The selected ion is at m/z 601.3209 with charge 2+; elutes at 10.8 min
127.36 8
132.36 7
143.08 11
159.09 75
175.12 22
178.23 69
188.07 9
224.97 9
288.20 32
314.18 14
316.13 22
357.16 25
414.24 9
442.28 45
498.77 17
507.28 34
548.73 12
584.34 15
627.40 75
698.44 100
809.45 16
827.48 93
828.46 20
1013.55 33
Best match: STWEAGKPVAR (0.99)
Monoisotopic mass: 1200.6251 Da | Mass error: +1.8 ppm | Share of listed intensity explained: 73% | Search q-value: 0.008 | Order not fixed by the main ion series: S1-T2, G6-K7, P8-A10
Fragment matches: immonium W (159.09), y1 (175.12), internal WE (316.13), b3-H2O (357.16), y8(2+) (414.24), y4 (442.28), y9-NH3(2+) (498.77), y9(2+) (507.28), y6 (627.40), y7 (698.44), y8-H2O (809.45), y8 (827.48), y9 (1013.55)

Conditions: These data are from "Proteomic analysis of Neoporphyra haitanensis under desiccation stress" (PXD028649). Taxonomy: Pyropia haitanensis. Recorded for this sample: material: thalli; treatment: hydrated (control). The proteins were cleaved with trypsin. Fragmentation: HCD; instrument: Orbitrap Fusion Lumos.